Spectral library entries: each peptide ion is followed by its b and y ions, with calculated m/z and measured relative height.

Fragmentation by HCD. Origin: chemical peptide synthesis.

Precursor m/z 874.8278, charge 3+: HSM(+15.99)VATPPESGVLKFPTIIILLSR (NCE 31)
175.119 6 y1
225.098 21 b2
372.134 6 b3
471.202 10 b4
513.340 5 y9 2+
542.239 17 b5
555.748 9 b11 2+
586.874 9 y10 2+
605.282 6 b12 2+
643.287 31 b6
650.921 9 y11 2+
714.487 7 y6
799.406 27 b15 2+
829.024 5 y15 2+
990.598 47 y18 2+
1025.672 100 y9
1041.122 14 y19 2+
1076.641 15 y20 2+
1110.488 14 b11
1126.175 8 y21 2+
1172.740 50 y10
1209.557 15 b12
1300.835 19 y11
1322.641 14 b13

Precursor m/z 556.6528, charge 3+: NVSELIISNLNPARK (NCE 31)
147.113 6 y1
214.119 32 b2
236.156 1 y4 2+
293.177 1 y5 2+
301.151 3 b3
303.214 1 y2
349.719 1 y6 2+
406.741 2 y7 2+
430.193 2 b4
450.257 8 y8 2+
471.304 25 y4
506.799 21 y9 2+
543.277 3 b5
563.341 20 y10 2+
585.347 18 y5
619.883 23 y11 2+
656.361 3 b6
684.404 11 y12 2+
698.431 9 y6
727.920 100 y13 2+
761.423 2 b14 2+
769.445 1 b7
777.454 4 y14 2+
812.474 11 y7
899.506 39 y8
1012.590 30 y9
1125.674 8 y10
1238.758 3 y11

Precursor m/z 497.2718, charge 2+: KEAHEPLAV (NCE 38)
118.086 48 y1
189.123 44 y2
233.624 4 b4 2+
258.145 3 b2
298.145 25 b5 2+
302.207 2 y3
329.182 5 b3
346.672 100 b6 2+
399.260 10 y4
403.214 25 b7 2+
438.732 7 b8 2+
466.241 38 b4
595.283 90 b5
665.362 1 y6
692.336 16 b6
805.420 18 b7
876.457 10 b8

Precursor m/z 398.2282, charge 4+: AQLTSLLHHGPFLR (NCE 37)
175.119 26 y1
200.103 22 b2
266.666 3 y4 2+
288.203 8 y2
313.187 3 b3
363.706 34 y6 2+
432.235 21 y7 2+
435.271 12 y3
488.777 4 y8 2+
501.280 1 b9 2+
532.324 23 y4
545.319 3 y9 2+
588.835 6 y10 2+
589.346 100 y5
639.359 4 y11 2+
708.393 1 b13 2+
726.405 88 y6
863.464 21 y7
976.548 6 y8
1089.632 1 y9
1176.664 1 y10

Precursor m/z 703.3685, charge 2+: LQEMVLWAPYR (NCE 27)
175.119 5 y1
242.150 73 b2
338.182 1 y2
371.193 41 b3
403.221 1 y6 2+
435.235 46 y3
502.233 18 b4
506.272 70 y4
601.301 17 b5
646.826 2 y10 2+
692.352 86 y5
714.385 9 b6
805.436 93 y6
900.465 6 b7
904.504 47 y7
971.502 4 b8
1035.544 41 y8
1164.587 100 y9
1292.646 2 y10

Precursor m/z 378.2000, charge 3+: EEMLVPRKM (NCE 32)
150.058 3 y1
259.092 4 b2
266.157 14 y4 2+
278.153 3 y2
315.691 6 y5 2+
372.233 2 y6 2+
390.133 2 b3
434.254 4 y3
502.275 7 y8 2+
531.307 100 y4
630.376 23 y5
743.460 13 y6

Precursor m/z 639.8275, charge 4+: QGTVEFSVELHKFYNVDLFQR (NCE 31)
175.119 11 y1
186.087 6 b2
282.169 3 y4 2+
287.135 3 b3
303.178 13 y2
389.216 4 y6 2+
450.246 49 y3
527.284 3 y12 3+
563.330 52 y4
603.321 3 y14 3+
632.332 22 y15 3+
662.314 5 b6
665.351 14 y10 2+
678.351 100 b12 2+
678.357 100 y5
681.355 22 y16 3+
724.369 20 y17 3+
733.881 39 y11 2+
757.392 9 y18 3+
777.425 23 y6
790.423 20 y12 2+
854.944 35 y13 2+
891.468 17 y7
904.478 13 y14 2+
947.994 23 y15 2+
1021.528 13 y16 2+
1054.532 8 y8
1086.050 7 y17 2+
1201.600 11 y9

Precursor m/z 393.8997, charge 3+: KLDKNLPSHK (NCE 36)
147.113 25 y1
234.632 11 y4 2+
242.186 4 b2
284.172 63 y2
357.213 19 b3
371.204 44 y3
468.257 100 y4
485.308 15 b4
581.341 28 y5
599.351 4 b5
695.383 13 y6

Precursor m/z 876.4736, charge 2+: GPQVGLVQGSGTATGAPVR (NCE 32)
155.081 6 b2
175.119 14 y1
283.140 28 b3
371.240 29 y3
382.208 55 b4
439.230 7 b5
442.277 4 y4
499.299 16 y5
552.314 9 b6
600.346 10 y6
651.382 7 b7
671.383 7 y7
685.873 3 y15 2+
772.431 6 y8
779.441 3 b8
829.453 19 y9
916.485 22 y10
973.506 100 y11
1101.565 71 y12
1253.648 3 b14
1370.739 50 y15

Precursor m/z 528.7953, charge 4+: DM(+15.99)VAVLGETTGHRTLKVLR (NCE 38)
175.119 22 y1
263.070 46 b2
288.203 4 y2
341.558 1 y8 3+
360.565 2 y9 3+
362.138 14 b3
387.271 4 y3
394.247 2 y10 3+
427.930 4 y11 3+
433.175 11 b4
443.303 2 y7 2+
489.951 3 y13 3+
511.833 4 y8 2+
515.366 3 y4
527.646 7 y14 3+
532.244 4 b5
540.343 20 y9 2+
590.867 27 y10 2+
628.450 1 y5
641.391 37 y11 2+
666.382 1 y18 3+
705.912 13 y12 2+
729.498 3 y6
734.423 100 y13 2+
790.965 61 y14 2+
840.499 11 y15 2+
876.018 6 y16 2+